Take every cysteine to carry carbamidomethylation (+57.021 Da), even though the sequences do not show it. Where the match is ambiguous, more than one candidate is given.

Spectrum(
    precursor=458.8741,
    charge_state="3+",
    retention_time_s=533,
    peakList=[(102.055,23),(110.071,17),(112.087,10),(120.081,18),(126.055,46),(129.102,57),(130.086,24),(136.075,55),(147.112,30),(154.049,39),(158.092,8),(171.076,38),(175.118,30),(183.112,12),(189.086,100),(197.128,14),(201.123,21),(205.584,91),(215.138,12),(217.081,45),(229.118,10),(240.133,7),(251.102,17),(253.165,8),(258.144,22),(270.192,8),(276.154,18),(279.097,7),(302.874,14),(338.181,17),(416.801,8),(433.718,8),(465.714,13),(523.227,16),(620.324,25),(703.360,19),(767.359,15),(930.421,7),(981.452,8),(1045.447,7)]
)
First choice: SELDYM(+15.99)SKEEK - 99%
Molecular formula: C57H91N13O24S
Theoretical neutral mass: 1373.6021 Da
Mass error: -1.2 ppm
Share of listed intensity explained: 58%
Cleavages seen: 7 of 10
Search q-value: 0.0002
Protein: Titin (Ttn, A2ASS6)
Position in protein: 34009-34019
Precursor neutral mass: 1373.600 Da
Stretches of unproven order: S1-E2, S7-E9
Peak identities: y1 = 147.11 | y2 = 276.15 | y5 = 620.32 | y6 = 767.36 | y7 = 930.42 | y7^2 = 465.71 | y8 = 1045.45 | y8^2 = 523.23 | b2 = 217.08 | y1-H2O = 129.10 | y1-NH3 = 130.09 | y2-H2O = 258.14 | y6-CH4SO = 703.36 | y7-CH4SO^2 = 433.72 | y8-CH4SO = 981.45 | a2 = 189.09 | internal-LD-CO = 201.12 | internal-LD = 229.12 | internal-DY-CO = 251.10 | internal-DY = 279.10 | E immonium = 102.06 | Y immonium = 136.08

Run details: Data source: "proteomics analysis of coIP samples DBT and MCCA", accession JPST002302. This one is from Mus musculus. Enzymatic digestion was performed using trypsin. For these measurements the instrument was Q Exactive and fragmentation was done by HCD.